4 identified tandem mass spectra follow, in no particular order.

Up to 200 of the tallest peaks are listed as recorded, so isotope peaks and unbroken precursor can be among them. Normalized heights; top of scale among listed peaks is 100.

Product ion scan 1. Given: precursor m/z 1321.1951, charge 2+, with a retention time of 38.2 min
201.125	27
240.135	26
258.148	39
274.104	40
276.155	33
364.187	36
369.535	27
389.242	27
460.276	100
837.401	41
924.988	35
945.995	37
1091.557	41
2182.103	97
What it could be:
1. SLYSEKEVFIRELISNASDALEK: probable
Calculated mass: 2640.3647 Da
Bonds covered: 6 of 22
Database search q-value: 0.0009
Organism: Homo sapiens
Order not shown by the fragments: S1-L2, S4-E7, V8-D19, E22-K23
Peak assignments:
y2	276.155
y3	389.242
y4	460.276
b2	201.125
b3	364.187
b7	837.401
b19	2182.103
b19^2	1091.557
y2-18	258.148
b16-18^2	945.995
internal-ASD	274.104

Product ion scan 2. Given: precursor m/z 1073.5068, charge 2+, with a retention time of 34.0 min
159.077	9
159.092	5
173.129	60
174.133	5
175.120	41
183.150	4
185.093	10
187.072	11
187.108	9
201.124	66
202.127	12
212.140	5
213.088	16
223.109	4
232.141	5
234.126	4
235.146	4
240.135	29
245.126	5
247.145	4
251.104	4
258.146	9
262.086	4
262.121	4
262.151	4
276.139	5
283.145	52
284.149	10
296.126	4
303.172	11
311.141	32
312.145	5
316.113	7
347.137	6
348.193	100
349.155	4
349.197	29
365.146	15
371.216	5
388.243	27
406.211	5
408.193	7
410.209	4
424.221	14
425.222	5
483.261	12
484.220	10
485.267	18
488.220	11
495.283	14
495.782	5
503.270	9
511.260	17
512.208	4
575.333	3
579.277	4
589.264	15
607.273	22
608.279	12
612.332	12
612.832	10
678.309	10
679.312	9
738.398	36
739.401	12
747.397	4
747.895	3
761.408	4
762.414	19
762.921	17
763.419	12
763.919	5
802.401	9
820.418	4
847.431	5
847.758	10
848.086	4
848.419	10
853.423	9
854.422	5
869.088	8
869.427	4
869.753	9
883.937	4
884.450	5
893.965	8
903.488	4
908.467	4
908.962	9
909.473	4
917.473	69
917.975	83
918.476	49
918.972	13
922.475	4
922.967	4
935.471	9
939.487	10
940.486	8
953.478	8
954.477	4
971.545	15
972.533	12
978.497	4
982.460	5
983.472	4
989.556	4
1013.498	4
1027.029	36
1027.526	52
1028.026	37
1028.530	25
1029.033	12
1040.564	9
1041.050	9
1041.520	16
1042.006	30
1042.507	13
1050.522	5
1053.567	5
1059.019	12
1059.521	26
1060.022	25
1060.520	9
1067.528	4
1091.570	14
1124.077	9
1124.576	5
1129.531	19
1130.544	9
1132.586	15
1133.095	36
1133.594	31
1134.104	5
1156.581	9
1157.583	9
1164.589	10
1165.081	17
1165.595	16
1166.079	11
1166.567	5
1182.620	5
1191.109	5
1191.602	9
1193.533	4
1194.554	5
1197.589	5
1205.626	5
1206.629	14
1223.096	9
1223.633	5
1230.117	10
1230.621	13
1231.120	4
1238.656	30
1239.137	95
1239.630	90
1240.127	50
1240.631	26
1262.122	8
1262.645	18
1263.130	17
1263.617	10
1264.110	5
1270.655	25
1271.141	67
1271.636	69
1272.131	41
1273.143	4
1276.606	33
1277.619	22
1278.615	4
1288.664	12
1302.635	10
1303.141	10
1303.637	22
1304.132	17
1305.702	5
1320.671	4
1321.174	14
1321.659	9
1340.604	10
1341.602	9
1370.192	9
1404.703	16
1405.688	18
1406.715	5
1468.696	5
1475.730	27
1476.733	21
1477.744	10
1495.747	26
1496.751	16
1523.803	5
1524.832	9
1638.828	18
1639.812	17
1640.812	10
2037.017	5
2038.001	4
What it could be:
1. DAEKYAKFFEDYGLFM(ox)R: probable
Calculated mass: 2144.9877 Da
Bonds covered: 8 of 16
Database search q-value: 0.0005
Organism: Homo sapiens
Order not shown by the fragments: D1-A2, K4-Y5, F9-D11, Y12-M16
Peak assignments:
y1	175.120
y6	802.401
y9	1193.533
y10	1340.604
y11	1468.696
b2	187.072
b3	316.113
b5	607.273
b6	678.309
b8	953.478
y5-64	575.333
y6-64	738.398
y7-64	853.423
y8-64	982.460
y9-64	1129.531
y10-64	1276.606
y11-64	1404.703
y12-64	1475.730
b5-18	589.264
b8-18	935.471
a2	159.077
a5	579.277
b5 13C	608.279
b6 13C	679.312
y6-64 13C	739.401
y7-64 13C	854.422
b8 13C	954.477
y8-64 13C	983.472
y9-64 13C	1130.544
y10-64 13C	1277.619
y10-64 13C2	1278.615
y10 13C	1341.602
y12-64 13C	1476.733
y12-64 13C2	1477.744

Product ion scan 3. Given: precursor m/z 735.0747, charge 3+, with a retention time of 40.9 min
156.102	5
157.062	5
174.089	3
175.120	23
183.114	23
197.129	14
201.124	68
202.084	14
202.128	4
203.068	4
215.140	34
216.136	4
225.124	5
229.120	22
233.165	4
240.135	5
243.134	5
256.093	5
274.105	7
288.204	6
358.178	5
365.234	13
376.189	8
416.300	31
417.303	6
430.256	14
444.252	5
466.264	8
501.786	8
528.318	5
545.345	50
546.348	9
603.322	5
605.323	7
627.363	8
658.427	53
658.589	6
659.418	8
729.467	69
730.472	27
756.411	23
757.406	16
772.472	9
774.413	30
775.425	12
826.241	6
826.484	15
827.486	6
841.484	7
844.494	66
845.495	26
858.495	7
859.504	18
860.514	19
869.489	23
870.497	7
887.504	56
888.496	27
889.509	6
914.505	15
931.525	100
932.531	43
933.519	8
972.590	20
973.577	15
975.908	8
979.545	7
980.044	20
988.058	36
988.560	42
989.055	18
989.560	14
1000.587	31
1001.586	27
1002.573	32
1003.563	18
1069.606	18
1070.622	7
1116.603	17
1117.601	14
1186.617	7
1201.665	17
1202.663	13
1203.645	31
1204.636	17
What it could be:
1. EVFIRELISNASDALEKLR: confident
Calculated mass: 2202.2008 Da
Bonds covered: 15 of 18
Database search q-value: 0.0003
Organism: Homo sapiens
Order not shown by the fragments: E1-V2, I4-E6
Peak assignments:
y1	175.120
y2	288.204
y3	416.300
y4	545.345
y5	658.427
y6	729.467
y6^2	365.234
y7	844.494
y8	931.525
y8^2	466.264
y9	1002.573
y9^2	501.786
y10	1116.603
y11	1203.645
y17^2	988.058
b2	229.120
b3	376.189
b6	774.413
b7	887.504
b7^2	444.252
b8	1000.587
b10	1201.665
y4-17	528.318
y7-18	826.484
y11-17	1186.617
y17-17^2	979.545
b3-18	358.178
b5-18	627.363
b6-18	756.411
b7-18	869.489
b9-18	1069.606
a2	201.124
a7	859.504
a8	972.590
internal-SN-28	174.089
internal-SN	202.084
internal-SD	203.068
internal-EL-28	215.140
internal-EL-18	225.124
internal-EL	243.134
internal-ASD-18	256.093
internal-ASD	274.105
a2 13C	202.128
y3 13C	417.303
y4 13C	546.348
y6 13C	730.472
y7-18 13C	827.486
y7 13C	845.495
a7 13C	860.514
b7-18 13C	870.497
y8 13C	932.531
y17^2 13C	988.560
y17^2 13C2	989.055
y17^2 13C3	989.560
b8 13C	1001.586
y10 13C	1117.601
b10 13C	1202.663

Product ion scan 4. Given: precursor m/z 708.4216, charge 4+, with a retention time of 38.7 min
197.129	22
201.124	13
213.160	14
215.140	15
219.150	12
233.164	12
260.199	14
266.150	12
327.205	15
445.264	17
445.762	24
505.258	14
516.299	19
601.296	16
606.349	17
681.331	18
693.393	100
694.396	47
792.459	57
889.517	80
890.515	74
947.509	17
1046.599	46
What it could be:
1. LVNLQHLDLLNNKLVTLPVSFAQLK: probable
Calculated mass: 2829.6480 Da
Bonds covered: 8 of 24
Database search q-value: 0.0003
Organism: Homo sapiens
Order not shown by the fragments: L1-V2, L4-L9, L10-L17, F21-Q23, L24-K25
Peak assignments:
y2	260.199
y5	606.349
y6	693.393
y7	792.459
y8	889.517
y8^2	445.264
b2	213.160
b3	327.205
b9	1046.599
internal-PV	197.129
internal-VT	201.124
internal-TL	215.140
y6 13C	694.396
y8 13C	890.515

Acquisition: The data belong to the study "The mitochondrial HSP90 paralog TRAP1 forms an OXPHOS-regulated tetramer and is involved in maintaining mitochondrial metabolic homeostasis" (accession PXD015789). Sample organism: Homo sapiens. The sample: strain: HEK293T; material: mitochondrial lysate pull-down; treatment: bait: TRAP1 wild type. Digestion of the proteins employed trypsin. The instrument in this experiment was Q Exactive; ions were fragmented by HCD.